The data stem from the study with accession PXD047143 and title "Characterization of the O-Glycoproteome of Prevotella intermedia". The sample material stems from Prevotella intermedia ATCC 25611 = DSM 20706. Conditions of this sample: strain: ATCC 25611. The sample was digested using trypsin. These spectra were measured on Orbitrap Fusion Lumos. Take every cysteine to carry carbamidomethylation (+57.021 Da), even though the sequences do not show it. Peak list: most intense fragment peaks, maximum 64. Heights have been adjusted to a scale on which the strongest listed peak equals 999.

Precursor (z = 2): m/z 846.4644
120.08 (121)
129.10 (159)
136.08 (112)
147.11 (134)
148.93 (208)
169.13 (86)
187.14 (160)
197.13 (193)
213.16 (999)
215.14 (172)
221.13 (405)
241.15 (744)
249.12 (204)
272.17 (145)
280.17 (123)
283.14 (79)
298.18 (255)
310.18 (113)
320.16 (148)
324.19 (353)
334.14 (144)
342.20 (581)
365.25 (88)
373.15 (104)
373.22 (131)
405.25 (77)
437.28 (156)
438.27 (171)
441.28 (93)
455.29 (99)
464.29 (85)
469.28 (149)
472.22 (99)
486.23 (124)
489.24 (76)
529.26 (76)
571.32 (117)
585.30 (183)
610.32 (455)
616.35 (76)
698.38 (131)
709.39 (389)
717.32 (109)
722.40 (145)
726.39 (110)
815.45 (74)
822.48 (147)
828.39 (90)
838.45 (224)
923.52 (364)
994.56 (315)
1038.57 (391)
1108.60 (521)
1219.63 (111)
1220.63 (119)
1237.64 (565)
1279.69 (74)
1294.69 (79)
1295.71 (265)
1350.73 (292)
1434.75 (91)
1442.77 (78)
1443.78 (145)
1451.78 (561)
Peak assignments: 147.11 [y1 +K] | 310.18 [y2 +Y] | 438.27 [y3 +K] | 610.32 [y5 +GD] | 709.39 [y6 +V] | 822.48 [y7 +I] | 923.52 [y8 +T] | 994.56 [y9 +A] | 1108.60 [y10 +N] | 1237.64 [y11 +E] | 1350.73 [y12 +L] | 1451.78 [y13 +T] | 726.39 [y13^2] | 241.15 [b2 +(+26)-TL] | 342.20 [b3 +T] | 455.29 [b4 +L] | 129.10 [y1-H2O] | 1219.63 [y11-H2O] | 1434.75 [y13-NH3] | 324.19 [b3-H2O] | 437.28 [b4-H2O] | 213.16 [a2] | 187.14 [LT-CO internal] | 197.13 [LT-H2O internal] | 215.14 [LT internal] | 136.08 [imm(Y)] | 1220.63 [y11-H2O isotope]
Top candidate: (+26)-TLTLENATIVGDKYK, 75%